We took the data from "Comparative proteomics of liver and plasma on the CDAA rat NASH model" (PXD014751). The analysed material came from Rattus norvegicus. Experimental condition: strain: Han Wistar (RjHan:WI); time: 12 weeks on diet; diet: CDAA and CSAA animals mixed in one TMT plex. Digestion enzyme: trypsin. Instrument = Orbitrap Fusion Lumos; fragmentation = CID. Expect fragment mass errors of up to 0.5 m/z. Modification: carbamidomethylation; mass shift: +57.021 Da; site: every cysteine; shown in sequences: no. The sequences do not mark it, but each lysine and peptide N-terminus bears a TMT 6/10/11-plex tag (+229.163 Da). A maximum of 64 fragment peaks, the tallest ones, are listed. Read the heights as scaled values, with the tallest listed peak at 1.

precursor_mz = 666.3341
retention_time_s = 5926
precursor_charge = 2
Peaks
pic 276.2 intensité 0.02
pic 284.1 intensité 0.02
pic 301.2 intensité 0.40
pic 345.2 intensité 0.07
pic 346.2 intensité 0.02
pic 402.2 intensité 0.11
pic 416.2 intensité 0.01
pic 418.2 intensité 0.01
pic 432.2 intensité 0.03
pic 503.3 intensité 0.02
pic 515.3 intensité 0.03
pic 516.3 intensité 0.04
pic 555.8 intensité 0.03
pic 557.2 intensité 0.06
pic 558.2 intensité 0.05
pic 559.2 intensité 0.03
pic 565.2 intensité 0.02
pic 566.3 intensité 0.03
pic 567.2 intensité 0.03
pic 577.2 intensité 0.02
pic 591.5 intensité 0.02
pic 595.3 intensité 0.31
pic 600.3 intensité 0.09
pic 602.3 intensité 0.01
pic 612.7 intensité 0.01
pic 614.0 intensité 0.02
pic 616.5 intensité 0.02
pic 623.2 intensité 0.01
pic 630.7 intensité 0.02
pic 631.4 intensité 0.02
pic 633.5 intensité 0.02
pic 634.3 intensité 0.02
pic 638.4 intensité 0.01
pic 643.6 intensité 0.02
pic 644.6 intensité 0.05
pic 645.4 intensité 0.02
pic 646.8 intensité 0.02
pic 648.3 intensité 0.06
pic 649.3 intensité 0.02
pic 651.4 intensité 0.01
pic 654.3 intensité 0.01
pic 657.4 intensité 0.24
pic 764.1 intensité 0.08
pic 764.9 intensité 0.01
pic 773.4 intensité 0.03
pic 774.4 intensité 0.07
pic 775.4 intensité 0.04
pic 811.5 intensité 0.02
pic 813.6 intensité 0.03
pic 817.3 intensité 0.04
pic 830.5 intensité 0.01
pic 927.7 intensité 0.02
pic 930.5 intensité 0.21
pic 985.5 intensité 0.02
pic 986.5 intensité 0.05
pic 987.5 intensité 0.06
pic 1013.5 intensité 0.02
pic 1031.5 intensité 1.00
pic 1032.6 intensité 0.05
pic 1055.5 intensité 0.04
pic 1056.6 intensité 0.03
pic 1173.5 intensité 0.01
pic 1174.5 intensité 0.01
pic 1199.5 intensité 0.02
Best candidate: EGSQGELTPAN
Confidence in the match: 99%
Monoisotopic mass: 1330.6568 Da
Mass error: -2.3 ppm
Matched intensity: 53%
Backbone bonds with an ion: 4 of 10
Taxon: Rattus norvegicus
Measured neutral mass: 1330.654 Da
Termini: one end was not made by the enzyme
Order not fixed by the main ion series: E1-Q4, G5-E6, P9-N11
Fragment ions: y(3) (301.2); y(4) (402.2); y(5) (515.3); b(4) (631.4); b(6) (817.3); b(7) (930.5); b(8) (1031.5); prec-H2O(2+) (657.4); b(8) isotope (1032.6)